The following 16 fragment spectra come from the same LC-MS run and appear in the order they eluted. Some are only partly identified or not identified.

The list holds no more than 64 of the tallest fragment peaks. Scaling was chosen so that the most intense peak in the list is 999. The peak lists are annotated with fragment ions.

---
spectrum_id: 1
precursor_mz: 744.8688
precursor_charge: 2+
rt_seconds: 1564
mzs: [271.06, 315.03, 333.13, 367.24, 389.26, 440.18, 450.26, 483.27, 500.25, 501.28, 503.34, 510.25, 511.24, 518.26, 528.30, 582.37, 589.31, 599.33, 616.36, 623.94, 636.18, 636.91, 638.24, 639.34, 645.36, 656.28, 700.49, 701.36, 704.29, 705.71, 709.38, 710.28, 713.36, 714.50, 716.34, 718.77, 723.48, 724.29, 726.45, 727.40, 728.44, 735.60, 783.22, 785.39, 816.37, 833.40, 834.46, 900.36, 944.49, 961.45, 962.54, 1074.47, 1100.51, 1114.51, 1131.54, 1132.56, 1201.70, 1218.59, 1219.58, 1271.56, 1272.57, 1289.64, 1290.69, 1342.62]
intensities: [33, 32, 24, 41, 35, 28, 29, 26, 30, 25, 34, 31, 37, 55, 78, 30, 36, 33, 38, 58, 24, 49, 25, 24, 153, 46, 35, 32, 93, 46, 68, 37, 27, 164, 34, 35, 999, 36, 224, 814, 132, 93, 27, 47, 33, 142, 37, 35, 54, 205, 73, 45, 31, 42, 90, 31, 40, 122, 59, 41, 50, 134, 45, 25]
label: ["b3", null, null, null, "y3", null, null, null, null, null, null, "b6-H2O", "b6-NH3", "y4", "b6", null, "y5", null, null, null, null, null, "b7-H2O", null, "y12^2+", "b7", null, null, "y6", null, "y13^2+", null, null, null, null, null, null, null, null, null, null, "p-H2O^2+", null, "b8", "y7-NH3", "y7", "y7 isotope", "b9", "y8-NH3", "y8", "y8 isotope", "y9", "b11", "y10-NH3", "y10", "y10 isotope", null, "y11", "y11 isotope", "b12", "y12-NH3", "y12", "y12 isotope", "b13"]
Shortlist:
1. AQASGLQEDAEK(carb)AK, 0.90
Molecular formula: C60H101N19O25
Bond coverage: 13 of 13
Stretches of unproven order: none

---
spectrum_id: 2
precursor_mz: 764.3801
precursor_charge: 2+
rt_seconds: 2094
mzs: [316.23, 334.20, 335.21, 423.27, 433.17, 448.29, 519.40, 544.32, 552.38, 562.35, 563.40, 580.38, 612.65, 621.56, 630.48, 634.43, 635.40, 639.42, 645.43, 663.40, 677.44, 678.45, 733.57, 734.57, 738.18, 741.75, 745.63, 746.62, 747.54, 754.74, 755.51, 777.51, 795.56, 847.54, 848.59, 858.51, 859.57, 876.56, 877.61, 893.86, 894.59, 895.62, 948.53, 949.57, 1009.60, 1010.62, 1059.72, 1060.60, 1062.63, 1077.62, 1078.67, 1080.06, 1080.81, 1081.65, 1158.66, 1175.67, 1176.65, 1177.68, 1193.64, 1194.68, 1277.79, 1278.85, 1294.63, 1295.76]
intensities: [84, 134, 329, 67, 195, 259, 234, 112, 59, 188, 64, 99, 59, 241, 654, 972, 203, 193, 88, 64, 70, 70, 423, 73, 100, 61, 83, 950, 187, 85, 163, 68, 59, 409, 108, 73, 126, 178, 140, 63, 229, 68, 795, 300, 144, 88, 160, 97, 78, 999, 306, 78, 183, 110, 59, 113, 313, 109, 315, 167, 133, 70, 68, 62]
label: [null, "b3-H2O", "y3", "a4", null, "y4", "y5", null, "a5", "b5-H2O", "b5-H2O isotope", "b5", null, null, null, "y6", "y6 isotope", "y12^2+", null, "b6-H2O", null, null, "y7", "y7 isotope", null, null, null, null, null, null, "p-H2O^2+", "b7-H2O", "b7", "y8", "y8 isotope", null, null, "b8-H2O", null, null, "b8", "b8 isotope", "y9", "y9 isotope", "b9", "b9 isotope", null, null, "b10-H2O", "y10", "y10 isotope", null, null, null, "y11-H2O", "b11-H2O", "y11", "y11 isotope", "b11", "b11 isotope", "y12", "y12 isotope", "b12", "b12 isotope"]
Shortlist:
1. YSTVETNVN(deam)AITSK, 0.99
Molecular formula: C65H106N16O26
Bond coverage: 11 of 13
Stretches of unproven order: Y1-S2, S13-K14

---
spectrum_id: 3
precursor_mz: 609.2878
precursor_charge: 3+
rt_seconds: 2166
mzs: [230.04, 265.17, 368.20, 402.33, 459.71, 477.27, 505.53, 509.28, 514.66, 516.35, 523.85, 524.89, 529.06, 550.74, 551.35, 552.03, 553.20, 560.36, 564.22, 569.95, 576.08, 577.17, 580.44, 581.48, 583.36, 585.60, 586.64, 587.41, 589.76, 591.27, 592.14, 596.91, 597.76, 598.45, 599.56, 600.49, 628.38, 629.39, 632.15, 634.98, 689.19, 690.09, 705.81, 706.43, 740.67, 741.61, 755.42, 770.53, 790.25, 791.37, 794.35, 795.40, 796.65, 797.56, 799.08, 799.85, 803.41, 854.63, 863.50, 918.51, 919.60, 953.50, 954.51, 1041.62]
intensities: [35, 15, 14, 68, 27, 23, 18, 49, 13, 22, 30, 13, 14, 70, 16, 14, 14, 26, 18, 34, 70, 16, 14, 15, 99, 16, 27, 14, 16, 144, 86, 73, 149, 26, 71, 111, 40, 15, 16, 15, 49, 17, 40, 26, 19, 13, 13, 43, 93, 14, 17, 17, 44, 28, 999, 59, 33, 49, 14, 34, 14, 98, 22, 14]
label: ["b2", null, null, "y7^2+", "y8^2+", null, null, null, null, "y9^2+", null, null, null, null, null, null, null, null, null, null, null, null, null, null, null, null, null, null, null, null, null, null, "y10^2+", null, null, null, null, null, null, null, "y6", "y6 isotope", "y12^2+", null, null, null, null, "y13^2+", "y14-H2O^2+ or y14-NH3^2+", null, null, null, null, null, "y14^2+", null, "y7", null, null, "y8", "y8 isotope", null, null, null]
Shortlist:
1. TQGETDYLN(deam)NEIGKDK, 0.90
2. TQGETDYLNN(deam)EIGKDK, 0.05
Localization is not certain.
Molecular formula: C76H120N20O32
Bond coverage: 8 of 15
Stretches of unproven order: T1-Q2, T5-D6, E11-K16

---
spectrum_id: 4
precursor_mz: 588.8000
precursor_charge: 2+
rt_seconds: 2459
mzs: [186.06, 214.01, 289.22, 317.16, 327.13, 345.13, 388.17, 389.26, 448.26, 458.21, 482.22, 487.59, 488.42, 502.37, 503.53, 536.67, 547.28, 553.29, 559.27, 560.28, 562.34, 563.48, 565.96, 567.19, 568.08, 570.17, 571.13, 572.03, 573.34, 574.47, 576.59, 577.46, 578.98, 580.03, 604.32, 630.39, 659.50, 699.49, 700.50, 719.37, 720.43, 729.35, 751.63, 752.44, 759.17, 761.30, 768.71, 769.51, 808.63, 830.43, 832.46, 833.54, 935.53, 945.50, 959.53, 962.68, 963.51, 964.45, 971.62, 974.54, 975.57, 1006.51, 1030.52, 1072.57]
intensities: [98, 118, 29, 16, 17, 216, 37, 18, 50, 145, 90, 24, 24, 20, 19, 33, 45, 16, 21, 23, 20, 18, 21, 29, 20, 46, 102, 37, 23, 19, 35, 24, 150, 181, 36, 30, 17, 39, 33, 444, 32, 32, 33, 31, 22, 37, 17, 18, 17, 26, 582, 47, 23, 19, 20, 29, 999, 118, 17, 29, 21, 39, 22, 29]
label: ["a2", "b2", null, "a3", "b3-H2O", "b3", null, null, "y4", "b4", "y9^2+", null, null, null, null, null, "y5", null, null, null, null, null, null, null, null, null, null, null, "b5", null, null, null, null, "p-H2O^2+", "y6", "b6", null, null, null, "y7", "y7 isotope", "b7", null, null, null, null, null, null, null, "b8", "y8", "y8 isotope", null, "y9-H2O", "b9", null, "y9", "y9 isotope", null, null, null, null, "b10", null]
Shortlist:
1. NVMIN(deam)GVTEAK, 0.99
Molecular formula: C49H85N13O18S
Bond coverage: 9 of 10
Stretches of unproven order: N1-V2

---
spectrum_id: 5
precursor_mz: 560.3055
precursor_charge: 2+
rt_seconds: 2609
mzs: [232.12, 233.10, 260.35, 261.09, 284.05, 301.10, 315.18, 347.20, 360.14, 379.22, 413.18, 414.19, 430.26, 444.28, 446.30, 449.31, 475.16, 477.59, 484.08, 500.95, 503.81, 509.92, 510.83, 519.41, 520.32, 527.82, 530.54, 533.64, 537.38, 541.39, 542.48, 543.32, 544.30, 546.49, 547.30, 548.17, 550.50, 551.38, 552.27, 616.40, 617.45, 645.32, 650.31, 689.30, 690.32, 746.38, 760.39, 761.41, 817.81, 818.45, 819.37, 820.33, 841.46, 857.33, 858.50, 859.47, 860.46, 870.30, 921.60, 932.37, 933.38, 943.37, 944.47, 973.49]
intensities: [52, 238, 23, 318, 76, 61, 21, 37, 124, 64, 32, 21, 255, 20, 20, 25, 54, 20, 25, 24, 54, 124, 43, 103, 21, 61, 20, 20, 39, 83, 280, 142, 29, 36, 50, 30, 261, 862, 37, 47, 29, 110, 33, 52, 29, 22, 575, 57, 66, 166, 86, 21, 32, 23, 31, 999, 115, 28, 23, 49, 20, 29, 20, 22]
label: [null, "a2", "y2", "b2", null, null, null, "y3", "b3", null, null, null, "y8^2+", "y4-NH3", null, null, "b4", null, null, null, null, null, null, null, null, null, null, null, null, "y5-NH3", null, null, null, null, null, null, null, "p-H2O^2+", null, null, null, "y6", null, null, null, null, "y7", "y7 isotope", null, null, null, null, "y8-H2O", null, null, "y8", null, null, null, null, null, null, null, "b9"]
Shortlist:
1. LFVN(deam)SPNSIK, 0.98
Molecular formula: C51H82N12O16
Bond coverage: 6 of 9
Stretches of unproven order: L1-F2, S5-N7

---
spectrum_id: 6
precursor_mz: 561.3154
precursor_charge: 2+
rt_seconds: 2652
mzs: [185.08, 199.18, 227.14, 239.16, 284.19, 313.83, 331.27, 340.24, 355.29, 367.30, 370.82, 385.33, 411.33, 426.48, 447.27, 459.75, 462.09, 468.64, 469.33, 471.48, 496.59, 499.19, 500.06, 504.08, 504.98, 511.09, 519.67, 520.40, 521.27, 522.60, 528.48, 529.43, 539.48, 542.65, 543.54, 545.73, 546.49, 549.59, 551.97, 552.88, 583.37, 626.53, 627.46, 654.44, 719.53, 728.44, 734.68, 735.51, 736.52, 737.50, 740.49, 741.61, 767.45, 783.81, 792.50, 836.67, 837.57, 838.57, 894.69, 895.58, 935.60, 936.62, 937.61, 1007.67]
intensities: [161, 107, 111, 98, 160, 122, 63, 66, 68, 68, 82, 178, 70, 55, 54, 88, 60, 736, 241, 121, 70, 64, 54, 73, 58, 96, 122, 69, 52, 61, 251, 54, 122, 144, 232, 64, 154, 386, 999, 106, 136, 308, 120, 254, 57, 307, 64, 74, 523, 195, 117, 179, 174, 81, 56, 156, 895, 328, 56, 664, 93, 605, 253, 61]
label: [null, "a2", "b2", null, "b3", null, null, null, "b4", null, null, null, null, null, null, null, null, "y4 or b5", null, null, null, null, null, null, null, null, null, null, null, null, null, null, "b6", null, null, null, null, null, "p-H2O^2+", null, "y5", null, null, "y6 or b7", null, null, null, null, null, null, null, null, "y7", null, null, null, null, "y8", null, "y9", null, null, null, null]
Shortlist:
1. LIGALAN(deam)ASYK, 0.65

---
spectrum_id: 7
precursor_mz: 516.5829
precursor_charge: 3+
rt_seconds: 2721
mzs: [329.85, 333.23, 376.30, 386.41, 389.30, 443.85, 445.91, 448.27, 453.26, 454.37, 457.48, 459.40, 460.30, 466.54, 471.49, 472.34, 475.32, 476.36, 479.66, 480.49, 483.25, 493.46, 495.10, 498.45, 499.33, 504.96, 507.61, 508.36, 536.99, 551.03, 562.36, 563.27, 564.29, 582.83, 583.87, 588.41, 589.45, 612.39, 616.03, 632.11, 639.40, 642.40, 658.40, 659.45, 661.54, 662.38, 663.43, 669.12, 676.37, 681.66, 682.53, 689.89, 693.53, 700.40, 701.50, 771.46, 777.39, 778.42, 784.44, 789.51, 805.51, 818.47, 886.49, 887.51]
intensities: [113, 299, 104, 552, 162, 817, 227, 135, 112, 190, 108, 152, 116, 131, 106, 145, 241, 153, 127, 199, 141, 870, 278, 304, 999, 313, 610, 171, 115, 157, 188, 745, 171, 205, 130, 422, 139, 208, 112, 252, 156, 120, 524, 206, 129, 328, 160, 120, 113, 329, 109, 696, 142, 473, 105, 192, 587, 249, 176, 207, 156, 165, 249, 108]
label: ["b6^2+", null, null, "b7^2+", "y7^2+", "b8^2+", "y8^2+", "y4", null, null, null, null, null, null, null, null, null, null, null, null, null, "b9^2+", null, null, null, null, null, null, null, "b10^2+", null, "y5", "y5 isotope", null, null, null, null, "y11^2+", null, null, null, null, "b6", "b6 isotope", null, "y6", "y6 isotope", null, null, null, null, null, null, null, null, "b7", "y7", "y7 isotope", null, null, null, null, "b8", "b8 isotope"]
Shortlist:
1. RPAAFDIDVDEN(deam)GK, 0.90
Molecular formula: C66H102N18O25
Bond coverage: 6 of 13
Stretches of unproven order: R1-A3, A4-D6, E11-K14

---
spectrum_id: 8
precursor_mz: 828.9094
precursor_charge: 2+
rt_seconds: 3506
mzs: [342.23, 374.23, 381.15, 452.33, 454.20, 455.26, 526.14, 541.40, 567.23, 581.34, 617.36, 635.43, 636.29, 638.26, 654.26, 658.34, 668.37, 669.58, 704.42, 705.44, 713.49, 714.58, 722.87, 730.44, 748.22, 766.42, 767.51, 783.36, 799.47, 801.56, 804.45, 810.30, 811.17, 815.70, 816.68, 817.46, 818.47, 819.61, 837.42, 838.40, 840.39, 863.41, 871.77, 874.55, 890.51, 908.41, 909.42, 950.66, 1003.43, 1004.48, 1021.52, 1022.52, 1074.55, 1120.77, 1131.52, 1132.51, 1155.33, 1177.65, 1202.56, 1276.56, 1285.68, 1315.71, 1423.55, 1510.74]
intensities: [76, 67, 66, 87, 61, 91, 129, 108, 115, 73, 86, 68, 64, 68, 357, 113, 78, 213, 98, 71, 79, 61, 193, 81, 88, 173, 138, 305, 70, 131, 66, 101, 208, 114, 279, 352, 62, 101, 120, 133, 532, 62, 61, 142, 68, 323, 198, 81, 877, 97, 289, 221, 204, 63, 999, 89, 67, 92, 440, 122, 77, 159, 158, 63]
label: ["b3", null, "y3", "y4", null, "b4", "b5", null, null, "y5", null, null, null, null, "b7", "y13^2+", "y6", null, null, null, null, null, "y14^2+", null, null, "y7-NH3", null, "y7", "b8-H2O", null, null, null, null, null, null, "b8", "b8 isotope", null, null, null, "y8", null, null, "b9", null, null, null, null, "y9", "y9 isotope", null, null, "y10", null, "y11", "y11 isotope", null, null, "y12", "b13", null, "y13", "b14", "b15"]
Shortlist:
1. VLEIAGAYGN(deam)SEAFSK, 0.95
Molecular formula: C74H113N17O26
Bond coverage: 14 of 15
Stretches of unproven order: V1-L2

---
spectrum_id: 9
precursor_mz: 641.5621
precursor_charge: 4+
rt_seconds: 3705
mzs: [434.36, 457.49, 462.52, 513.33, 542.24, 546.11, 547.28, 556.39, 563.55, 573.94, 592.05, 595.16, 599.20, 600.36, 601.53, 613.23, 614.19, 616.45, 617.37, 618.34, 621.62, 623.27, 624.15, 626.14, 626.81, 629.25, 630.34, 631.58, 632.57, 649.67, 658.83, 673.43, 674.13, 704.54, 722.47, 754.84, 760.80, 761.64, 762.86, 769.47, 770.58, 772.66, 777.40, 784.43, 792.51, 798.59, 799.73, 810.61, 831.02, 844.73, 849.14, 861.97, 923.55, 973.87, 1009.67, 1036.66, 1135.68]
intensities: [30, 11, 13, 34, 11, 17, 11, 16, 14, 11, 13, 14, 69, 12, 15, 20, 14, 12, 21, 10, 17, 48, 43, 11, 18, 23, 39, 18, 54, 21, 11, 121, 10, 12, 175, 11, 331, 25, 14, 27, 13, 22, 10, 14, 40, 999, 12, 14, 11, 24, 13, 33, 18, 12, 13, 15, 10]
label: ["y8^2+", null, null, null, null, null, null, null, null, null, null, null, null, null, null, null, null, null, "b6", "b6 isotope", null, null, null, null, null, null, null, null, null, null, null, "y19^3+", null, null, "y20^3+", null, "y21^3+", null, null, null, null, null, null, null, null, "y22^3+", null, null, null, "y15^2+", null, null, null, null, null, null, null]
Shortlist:
1. AVLDFAGSDFSVKDEN(deam)GKDVYTGK, 0.75

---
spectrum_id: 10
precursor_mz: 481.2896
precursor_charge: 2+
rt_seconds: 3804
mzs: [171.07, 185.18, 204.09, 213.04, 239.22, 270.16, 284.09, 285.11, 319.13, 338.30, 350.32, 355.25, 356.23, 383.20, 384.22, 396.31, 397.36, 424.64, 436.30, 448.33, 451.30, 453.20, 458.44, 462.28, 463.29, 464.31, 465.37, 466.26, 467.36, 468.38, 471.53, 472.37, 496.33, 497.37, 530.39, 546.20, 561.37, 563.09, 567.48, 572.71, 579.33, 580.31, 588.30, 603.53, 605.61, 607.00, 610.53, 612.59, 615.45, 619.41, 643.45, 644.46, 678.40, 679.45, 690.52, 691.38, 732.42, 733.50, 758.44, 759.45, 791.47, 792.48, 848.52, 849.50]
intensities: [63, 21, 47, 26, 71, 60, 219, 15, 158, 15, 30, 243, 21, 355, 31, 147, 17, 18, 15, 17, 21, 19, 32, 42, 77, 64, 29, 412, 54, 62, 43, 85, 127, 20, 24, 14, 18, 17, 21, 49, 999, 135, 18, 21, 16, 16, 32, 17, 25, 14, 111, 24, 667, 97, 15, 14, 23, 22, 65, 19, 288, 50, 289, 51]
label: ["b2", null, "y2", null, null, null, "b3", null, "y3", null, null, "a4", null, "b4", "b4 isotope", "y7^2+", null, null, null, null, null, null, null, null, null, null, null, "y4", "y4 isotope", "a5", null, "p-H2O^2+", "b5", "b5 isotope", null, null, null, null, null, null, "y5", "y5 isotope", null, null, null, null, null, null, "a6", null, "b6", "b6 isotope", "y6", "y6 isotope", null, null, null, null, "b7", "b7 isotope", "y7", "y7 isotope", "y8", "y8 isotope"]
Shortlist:
1. IGLVIFN(deam)GK, 0.99
Molecular formula: C46H76N10O12
Bond coverage: 7 of 8
Stretches of unproven order: G8-K9

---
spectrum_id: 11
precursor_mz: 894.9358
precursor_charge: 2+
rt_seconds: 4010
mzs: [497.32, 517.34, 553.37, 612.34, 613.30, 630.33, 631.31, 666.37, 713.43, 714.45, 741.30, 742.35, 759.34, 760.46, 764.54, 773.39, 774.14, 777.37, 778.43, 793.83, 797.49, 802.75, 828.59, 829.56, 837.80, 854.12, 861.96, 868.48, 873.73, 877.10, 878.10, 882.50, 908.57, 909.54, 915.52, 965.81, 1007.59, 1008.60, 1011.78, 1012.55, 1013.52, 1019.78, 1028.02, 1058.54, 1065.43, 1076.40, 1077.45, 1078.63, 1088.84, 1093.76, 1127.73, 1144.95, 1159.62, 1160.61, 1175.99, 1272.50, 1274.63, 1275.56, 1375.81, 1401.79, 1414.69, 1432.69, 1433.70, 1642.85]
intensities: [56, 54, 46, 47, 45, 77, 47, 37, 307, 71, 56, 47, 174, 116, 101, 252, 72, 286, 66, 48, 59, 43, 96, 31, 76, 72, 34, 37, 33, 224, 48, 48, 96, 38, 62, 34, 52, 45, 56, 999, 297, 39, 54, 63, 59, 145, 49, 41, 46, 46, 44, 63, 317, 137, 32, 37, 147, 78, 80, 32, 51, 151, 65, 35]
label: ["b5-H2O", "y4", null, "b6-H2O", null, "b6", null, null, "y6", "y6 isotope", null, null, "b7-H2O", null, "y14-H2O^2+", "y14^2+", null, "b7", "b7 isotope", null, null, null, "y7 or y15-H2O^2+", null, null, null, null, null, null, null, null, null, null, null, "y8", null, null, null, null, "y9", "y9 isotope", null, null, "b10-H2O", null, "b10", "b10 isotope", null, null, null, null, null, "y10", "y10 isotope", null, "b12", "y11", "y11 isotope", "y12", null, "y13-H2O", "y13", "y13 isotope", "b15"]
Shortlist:
1. N(deam)QLGTDFPSDPVEQLK, 0.70
2. NQ(deam)LGTDFPSDPVEQLK, 0.25
Localization is not certain.

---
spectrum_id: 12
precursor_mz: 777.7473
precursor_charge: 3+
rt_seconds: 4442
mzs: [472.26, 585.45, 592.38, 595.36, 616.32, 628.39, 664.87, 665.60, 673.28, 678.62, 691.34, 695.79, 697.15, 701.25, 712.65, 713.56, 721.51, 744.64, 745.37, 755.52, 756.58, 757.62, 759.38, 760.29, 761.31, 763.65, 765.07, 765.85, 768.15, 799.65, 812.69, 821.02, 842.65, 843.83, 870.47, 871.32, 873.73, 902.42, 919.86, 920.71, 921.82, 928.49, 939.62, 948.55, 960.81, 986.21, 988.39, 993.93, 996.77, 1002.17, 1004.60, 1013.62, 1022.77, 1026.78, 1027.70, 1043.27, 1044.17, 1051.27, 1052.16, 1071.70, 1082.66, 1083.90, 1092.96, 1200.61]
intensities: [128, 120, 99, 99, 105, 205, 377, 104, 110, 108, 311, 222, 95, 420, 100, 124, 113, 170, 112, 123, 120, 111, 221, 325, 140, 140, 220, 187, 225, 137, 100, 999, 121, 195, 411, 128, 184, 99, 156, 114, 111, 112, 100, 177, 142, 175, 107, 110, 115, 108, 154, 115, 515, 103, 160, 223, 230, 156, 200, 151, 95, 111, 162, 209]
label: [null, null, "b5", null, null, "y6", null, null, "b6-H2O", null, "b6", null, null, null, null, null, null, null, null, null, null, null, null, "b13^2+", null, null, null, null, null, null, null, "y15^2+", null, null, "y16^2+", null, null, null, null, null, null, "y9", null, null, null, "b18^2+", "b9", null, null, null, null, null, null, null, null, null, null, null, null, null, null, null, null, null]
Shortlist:
1. TDEFVVPTVIMK(carb)DGQPVATIK, 0.50

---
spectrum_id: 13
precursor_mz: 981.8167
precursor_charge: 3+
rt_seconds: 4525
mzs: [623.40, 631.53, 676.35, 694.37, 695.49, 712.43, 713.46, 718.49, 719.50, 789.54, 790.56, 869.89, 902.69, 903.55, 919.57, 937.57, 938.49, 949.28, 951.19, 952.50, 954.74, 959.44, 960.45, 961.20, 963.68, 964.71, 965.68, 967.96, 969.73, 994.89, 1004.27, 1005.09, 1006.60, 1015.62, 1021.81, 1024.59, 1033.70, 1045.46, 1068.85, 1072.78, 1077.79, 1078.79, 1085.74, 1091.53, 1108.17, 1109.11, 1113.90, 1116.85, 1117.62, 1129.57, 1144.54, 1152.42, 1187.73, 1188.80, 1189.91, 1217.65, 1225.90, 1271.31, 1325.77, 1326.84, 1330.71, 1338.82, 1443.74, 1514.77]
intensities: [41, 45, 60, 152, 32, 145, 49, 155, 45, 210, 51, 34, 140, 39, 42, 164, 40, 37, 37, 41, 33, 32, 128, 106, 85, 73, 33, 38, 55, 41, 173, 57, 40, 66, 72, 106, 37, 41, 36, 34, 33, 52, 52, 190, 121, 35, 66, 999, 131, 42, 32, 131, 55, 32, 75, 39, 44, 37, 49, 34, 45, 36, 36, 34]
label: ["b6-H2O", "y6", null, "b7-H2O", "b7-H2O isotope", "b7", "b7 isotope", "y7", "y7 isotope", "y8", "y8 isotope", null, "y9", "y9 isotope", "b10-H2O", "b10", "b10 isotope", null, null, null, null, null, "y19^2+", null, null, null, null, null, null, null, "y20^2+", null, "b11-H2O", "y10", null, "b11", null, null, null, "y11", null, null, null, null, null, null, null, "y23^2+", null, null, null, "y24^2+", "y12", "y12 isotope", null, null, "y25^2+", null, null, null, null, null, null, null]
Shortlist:
1. AAYTSFAPGASPSYGAEQN(deam)GLLASLNSVAK, 0.80

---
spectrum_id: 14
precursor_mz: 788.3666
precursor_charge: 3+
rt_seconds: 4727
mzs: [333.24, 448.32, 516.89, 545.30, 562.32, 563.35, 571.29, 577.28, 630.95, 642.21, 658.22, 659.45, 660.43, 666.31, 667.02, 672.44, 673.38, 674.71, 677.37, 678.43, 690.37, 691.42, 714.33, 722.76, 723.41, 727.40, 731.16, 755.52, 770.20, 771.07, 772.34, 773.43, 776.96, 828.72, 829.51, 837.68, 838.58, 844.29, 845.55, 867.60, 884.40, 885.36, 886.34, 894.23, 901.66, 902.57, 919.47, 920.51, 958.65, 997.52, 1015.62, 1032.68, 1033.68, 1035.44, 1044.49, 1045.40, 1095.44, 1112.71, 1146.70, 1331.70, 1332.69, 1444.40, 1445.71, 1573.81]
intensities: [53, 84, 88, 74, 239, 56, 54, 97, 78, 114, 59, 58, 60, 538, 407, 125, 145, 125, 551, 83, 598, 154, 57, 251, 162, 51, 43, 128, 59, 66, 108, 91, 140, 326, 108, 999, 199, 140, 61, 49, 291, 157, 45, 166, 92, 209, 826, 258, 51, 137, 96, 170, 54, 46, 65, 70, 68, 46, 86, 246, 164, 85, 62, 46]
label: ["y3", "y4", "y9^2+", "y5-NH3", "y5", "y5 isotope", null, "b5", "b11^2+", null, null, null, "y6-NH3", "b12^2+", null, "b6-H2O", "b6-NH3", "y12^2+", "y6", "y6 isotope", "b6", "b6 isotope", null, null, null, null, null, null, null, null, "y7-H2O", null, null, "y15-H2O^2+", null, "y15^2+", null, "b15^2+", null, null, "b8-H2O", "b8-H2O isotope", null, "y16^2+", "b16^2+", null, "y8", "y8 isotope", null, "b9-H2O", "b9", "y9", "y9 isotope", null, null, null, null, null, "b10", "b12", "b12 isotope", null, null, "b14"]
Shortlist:
1. FEDGQLPDLMNAIEIDNN(deam)GTR, 0.95
Molecular formula: C99H155N27O38S
Bond coverage: 12 of 20
Stretches of unproven order: F1-Q5, P7-L9, G19-R21

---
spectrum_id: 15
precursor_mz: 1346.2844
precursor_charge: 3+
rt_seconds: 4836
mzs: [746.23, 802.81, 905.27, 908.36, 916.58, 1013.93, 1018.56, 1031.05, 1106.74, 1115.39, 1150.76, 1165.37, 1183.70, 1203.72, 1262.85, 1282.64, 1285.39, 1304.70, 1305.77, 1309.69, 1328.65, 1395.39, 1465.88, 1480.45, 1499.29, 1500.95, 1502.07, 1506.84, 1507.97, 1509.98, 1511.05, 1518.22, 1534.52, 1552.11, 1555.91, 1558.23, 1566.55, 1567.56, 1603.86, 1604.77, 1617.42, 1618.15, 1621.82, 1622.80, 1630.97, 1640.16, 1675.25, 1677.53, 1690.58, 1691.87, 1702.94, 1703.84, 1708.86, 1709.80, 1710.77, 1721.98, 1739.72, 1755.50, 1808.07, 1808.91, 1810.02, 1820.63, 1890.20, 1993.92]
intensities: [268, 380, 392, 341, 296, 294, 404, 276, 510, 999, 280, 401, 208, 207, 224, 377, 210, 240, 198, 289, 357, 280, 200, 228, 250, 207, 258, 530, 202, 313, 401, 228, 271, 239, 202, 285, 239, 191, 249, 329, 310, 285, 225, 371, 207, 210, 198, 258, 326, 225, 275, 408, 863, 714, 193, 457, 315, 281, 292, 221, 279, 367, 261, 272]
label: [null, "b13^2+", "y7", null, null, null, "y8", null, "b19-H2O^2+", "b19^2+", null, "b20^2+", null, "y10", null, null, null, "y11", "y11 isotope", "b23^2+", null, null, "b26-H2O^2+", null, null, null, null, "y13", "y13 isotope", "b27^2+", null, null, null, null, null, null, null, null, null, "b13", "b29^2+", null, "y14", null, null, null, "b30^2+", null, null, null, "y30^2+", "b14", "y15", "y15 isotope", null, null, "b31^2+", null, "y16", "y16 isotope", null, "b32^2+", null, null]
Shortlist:
1. FGWEIDHYN(deam)VNDLVEIVNAVSDSDTNALTDEYYSK, 0.50
2. FGWEIDHYNVN(deam)DLVEIVNAVSDSDTNALTDEYYSK, 0.35
Localization is not certain.

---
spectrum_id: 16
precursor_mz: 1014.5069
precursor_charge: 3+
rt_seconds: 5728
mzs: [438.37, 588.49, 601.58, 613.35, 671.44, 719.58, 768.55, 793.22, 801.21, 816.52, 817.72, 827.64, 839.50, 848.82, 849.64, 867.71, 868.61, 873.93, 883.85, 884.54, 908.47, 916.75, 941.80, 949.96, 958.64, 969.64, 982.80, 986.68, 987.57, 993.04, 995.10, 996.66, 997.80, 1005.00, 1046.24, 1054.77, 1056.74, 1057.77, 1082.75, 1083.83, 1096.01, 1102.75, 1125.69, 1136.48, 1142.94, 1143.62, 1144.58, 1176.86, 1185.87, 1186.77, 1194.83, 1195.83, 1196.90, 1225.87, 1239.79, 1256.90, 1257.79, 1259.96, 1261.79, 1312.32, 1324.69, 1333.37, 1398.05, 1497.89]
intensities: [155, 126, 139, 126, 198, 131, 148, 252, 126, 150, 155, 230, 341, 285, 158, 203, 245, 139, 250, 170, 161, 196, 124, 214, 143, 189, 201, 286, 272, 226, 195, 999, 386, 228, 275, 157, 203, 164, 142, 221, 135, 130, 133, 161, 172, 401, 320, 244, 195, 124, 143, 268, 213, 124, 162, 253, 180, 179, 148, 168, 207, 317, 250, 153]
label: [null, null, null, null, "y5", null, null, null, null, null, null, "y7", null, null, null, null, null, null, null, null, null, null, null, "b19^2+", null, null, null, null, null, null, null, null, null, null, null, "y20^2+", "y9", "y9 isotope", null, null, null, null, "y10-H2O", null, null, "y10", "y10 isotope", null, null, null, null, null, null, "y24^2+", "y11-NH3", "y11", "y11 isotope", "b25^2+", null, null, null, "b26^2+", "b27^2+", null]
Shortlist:
1. SLEN(deam)FDGAVADPALALSILSDNGVFFETK, 0.55
2. SLENFDGAVADPALALSILSDN(deam)GVFFETK, 0.10
3. SLENFDGAVADPALALSILSDNGVFFETK as its M+1 isotope, 0.05

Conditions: Proteins were cut into peptides with trypsin. Fragmentation type: CID. The fragment scans are low resolution (about ±0.5 m/z).